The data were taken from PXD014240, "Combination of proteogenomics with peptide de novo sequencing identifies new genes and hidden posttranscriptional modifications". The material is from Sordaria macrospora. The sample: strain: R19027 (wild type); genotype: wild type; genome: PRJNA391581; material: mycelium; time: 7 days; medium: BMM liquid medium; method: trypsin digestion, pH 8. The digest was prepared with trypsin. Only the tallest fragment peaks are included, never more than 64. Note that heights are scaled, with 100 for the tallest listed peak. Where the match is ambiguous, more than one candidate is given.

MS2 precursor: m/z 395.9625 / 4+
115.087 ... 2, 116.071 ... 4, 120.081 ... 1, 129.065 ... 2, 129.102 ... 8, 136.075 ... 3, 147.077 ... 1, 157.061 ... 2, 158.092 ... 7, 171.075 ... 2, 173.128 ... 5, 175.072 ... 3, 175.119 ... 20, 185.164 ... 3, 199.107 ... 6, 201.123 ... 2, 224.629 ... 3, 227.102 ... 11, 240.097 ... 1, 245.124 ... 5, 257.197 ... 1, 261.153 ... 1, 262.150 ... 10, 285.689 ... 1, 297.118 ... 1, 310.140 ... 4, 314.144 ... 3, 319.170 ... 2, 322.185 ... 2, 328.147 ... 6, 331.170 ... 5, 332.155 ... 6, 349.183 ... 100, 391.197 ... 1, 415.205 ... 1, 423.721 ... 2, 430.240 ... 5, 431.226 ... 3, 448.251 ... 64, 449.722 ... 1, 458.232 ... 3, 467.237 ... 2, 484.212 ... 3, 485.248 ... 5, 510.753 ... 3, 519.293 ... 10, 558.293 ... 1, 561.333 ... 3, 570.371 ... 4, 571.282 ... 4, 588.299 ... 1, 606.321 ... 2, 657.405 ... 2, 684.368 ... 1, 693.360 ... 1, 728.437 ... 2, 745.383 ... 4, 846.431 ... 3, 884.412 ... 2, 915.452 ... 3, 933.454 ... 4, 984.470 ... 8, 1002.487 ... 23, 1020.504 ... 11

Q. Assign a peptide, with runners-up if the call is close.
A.
1. KKFDPETSSIVSSR [0.99]

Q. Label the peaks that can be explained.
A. {"175.12": "y1", "262.15": "y2", "349.18": "y3", "448.25": "y4", "224.63": "y4^2+", "561.33": "y5", "257.20": "b2", "129.10": "b2^2+", "519.29": "b4", "745.38": "b6", "846.43": "b7", "423.72": "b7^2+", "467.24": "b8^2+", "1020.50": "b9", "510.75": "b9^2+", "158.09": "y1-NH3", "245.12": "y2-NH3", "331.17": "y3-H2O", "332.16": "y3-NH3", "430.24": "y4-H2O", "431.23": "y4-NH3", "415.21": "b7-NH3^2+", "915.45": "b8-H2O", "458.23": "b8-H2O^2+", "1002.49": "b9-H2O", "558.29": "b10-H2O^2+", "147.08": "internal SS-CO", "157.06": "internal SS-H2O", "173.13": "internal SI-CO", "175.07": "internal SS", "199.11": "internal PE-CO", "201.12": "internal SI", "227.10": "internal PE", "310.14": "internal PET-H2O", "328.15": "internal PET", "391.20": "internal KFD", "120.08": "imm F"}

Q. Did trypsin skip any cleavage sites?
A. The enzyme failed to cut after K1 and K2, giving a count of 2.

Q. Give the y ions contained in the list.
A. y1, y2, y3, y4 and y5.

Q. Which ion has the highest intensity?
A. Assignment for m/z 349.183: y3, i.e. the last 3 residues (SSR), charge 1+.

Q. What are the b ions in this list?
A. b2, b4, b6, b7, b8 and b9.